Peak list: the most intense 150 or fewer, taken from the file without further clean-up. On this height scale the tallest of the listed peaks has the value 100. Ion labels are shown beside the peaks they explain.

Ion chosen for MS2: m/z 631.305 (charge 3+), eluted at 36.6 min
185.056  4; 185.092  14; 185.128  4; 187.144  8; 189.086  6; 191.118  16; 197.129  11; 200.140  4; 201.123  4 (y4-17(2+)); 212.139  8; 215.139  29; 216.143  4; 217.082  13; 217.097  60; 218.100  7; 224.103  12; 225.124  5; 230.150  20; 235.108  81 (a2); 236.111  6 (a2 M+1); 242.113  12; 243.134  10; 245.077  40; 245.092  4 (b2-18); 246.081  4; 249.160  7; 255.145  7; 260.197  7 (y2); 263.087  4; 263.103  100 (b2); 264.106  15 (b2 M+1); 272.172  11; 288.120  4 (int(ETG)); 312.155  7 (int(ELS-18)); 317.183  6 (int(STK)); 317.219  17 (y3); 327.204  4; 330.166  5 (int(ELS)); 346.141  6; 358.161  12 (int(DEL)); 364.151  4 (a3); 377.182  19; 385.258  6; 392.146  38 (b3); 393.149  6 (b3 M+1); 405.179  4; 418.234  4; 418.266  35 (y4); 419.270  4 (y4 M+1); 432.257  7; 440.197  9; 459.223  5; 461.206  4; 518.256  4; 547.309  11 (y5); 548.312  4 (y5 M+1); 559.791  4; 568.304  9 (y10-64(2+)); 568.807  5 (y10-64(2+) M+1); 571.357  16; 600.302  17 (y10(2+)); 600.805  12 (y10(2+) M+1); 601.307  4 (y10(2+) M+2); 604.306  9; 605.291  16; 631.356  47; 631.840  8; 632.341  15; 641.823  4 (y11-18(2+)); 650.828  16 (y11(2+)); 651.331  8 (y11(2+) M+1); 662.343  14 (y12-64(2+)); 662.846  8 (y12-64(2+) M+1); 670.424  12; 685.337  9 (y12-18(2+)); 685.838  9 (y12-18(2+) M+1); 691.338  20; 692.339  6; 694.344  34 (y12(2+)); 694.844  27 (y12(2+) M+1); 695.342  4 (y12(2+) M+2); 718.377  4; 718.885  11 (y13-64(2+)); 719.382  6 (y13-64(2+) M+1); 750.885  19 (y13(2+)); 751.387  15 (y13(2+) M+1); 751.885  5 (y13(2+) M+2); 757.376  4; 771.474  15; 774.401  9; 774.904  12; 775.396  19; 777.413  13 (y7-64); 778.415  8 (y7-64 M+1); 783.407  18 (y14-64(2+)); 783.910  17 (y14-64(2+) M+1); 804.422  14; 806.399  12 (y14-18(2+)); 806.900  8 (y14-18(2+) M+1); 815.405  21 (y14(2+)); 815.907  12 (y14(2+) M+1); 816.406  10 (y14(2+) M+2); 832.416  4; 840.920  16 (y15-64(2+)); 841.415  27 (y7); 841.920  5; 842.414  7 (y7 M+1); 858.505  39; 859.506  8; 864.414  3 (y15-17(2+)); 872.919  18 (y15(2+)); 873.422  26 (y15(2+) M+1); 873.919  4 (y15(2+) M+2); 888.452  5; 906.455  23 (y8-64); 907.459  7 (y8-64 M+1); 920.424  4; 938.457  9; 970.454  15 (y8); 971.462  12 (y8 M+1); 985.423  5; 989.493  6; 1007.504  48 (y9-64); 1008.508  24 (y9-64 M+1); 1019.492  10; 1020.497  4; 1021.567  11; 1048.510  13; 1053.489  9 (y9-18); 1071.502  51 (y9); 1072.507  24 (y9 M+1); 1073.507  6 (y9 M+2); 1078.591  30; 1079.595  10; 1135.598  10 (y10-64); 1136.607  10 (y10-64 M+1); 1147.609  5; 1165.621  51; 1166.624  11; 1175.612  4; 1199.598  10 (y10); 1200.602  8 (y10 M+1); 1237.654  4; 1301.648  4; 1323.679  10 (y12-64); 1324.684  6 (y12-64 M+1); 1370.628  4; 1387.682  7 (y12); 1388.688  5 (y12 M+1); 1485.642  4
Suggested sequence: FDELSTKTEM(+15.99)FETGIK (prob. 99%)
Modifications: oxidation on M10; Molecular formula: C83H130N18O30S; Backbone bonds with an ion: 13 of 15; From protein: ATP synthase subunit beta 2 (atpD2, Q8KAC9); Observed mass: 1890.893 Da; Order taken from the database: M10-F11, I15-K16

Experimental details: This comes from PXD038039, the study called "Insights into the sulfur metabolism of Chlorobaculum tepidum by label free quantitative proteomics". The sample is from Chlorobaculum tepidum TLS. Sample details: material: extracellular sulfur globules; time: 40 hours post incubation. Protease for the digest: trypsin. Spectra were acquired by HCD fragmentation.